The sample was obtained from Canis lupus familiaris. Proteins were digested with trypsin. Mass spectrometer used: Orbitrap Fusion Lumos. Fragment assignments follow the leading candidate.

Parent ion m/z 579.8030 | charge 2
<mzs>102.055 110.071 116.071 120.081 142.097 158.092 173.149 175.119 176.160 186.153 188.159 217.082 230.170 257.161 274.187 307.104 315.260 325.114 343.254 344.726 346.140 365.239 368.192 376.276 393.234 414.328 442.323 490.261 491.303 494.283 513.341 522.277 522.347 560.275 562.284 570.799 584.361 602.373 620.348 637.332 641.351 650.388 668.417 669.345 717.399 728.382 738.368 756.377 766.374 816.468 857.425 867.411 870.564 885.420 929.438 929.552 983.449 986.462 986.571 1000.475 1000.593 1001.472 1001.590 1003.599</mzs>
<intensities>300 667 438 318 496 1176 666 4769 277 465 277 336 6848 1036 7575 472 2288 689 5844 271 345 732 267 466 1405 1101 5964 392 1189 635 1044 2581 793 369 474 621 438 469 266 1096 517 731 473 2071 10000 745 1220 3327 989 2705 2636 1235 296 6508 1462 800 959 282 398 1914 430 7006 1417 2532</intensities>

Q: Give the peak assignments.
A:
y2	274.187
intact tag	230.170
b5	885.420
y1	175.119
b4	756.377
a5	857.425
b2	522.277
b3	669.345
b1	393.234
b5-H2O	867.411
b4-H2O	738.368
y1-NH3	158.092
y5	637.332
y2-NH3	257.161
y6	766.374
a4	728.382
a1	365.239
a2	494.283
parent-H2O++	570.799
a3	641.351
y4	490.261
immonium F	120.081
immonium E	102.055

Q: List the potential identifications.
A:
1) (+229.16)-YEFSEVR, probability 0.99

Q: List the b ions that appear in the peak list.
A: b1, b2, b3, b4 and b5.

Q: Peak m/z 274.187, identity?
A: m/z 274.187 is labelled y2, which refers to the last 2 residues (VR), charge 1+.